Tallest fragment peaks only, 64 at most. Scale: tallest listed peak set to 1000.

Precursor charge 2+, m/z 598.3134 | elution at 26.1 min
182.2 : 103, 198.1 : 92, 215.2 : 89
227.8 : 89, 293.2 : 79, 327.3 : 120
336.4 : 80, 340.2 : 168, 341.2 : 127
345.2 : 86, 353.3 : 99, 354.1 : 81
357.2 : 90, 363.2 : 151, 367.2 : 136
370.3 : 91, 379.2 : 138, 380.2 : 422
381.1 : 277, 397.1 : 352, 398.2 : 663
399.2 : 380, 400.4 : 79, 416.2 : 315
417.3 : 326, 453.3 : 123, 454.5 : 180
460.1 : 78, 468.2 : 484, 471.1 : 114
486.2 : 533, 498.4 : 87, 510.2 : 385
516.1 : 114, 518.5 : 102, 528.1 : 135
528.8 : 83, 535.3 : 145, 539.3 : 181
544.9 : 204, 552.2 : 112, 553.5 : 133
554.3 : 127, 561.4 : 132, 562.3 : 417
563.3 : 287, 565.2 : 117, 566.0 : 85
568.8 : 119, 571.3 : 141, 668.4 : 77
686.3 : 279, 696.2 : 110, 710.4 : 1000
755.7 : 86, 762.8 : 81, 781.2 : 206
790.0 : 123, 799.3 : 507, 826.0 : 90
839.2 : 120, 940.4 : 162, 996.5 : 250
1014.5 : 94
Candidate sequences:
  AALTELSLGSAY [very strong]
PTMs: none | Elemental formula: C53H86N12O19 | Calculated mass: 1194.6132 Da | Precursor mass error: -0.8 ppm | Share of listed intensity explained: 37% | Bond coverage: 7 of 11 | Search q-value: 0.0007 | Protein: Apolipoprotein B-100 (APOB, P04114) | Residues: 1703-1714 | Stretches of unproven order: A1-L3, L6-S7, S10-A11
Explained peaks:
182.2 : 103 [y1], 198.1 : 92 [none], 215.2 : 89 [none]
227.8 : 89 [none], 293.2 : 79 [none], 327.3 : 120 [none]
336.4 : 80 [none], 340.2 : 168 [y3], 341.2 : 127 [none]
345.2 : 86 [none], 353.3 : 99 [none], 354.1 : 81 [none]
357.2 : 90 [b4], 363.2 : 151 [none], 367.2 : 136 [none]
370.3 : 91 [none], 379.2 : 138 [none], 380.2 : 422 [none]
381.1 : 277 [none], 397.1 : 352 [y4], 398.2 : 663 [none]
399.2 : 380 [none], 400.4 : 79 [none], 416.2 : 315 [none]
417.3 : 326 [none], 453.3 : 123 [none], 454.5 : 180 [none]
460.1 : 78 [none], 468.2 : 484 [b5-18], 471.1 : 114 [none]
486.2 : 533 [b5], 498.4 : 87 [none], 510.2 : 385 [y5]
516.1 : 114 [none], 518.5 : 102 [none], 528.1 : 135 [none]
528.8 : 83 [none], 535.3 : 145 [none], 539.3 : 181 [none]
544.9 : 204 [none], 552.2 : 112 [none], 553.5 : 133 [none]
554.3 : 127 [none], 561.4 : 132 [none], 562.3 : 417 [none]
563.3 : 287 [none], 565.2 : 117 [none], 566.0 : 85 [none]
568.8 : 119 [none], 571.3 : 141 [a6], 668.4 : 77 [b7-18]
686.3 : 279 [b7], 696.2 : 110 [none], 710.4 : 1000 [y7]
755.7 : 86 [none], 762.8 : 81 [none], 781.2 : 206 [none]
790.0 : 123 [none], 799.3 : 507 [b8], 826.0 : 90 [none]
839.2 : 120 [none], 940.4 : 162 [y9], 996.5 : 250 [b11-18]
1014.5 : 94 [b11]

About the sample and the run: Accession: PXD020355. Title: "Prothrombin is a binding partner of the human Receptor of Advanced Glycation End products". This one is from Homo sapiens. Recorded for this sample: material: plasma; extract: pull-down eluate, SDS-PAGE gel band, trypsin and chymotrypsin in-gel digest; fraction: gel spot 60. For digestion, trypsin was used. Instrument: LTQ Orbitrap (fragmentation by CID). Fragment masses are of low resolution, good to about 0.5 m/z.